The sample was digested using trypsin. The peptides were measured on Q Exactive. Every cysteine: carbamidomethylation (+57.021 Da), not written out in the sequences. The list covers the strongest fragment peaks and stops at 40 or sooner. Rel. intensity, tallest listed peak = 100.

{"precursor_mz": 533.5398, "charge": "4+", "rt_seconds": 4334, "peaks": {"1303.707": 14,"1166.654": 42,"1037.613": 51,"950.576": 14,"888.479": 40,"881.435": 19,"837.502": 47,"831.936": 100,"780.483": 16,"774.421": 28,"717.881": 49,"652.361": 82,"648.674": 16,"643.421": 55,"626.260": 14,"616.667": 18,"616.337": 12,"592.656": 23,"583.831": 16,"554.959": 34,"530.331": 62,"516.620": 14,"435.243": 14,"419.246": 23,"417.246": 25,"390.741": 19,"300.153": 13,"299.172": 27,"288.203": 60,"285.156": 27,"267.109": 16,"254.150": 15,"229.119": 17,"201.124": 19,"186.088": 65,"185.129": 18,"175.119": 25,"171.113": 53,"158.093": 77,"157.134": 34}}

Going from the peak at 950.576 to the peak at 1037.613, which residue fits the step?
The gap equals 87.037 and corresponds to serine (S), which has a residue mass of 87.032.

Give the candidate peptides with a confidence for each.
GINAIDLMHESIGHLIELR
Chance of being right: 99%
Alternatives: nothing close

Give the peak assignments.
831.936 y14^2+, 652.361 y11^2+, 158.093 y1-17, 186.088 internal NA, 530.331 y4, 288.203 y2, 643.421 y5, 171.113 b2, 1037.613 y9, 717.881 y12^2+, 837.502 y7, 1166.654 y10, 888.479 y15^2+, 157.134 internal AI-28, 554.959 y14^3+, 774.421 y13^2+, 299.172 internal INA, 285.156 b3, 417.246 y3, 175.119 y1, 592.656 y15^3+, 201.124 internal SI, 390.741 y6^2+, 616.667 y16^3+ isotope, 185.129 internal AI, 229.119 internal ID, 267.109 internal HE, 583.831 y10^2+, 1303.707 y11, 435.243 y11^3+, 516.620 y13^3+, 950.576 y8, 300.153 internal AID, 616.337 y16^3+

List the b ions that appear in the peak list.
b2 and b3.

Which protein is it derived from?
Acetylornithine deacetylase (argE, Q7MYD5), residues 202 to 220.

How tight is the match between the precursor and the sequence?
The m/z calculates to 533.5387, so the error is +2.1 ppm.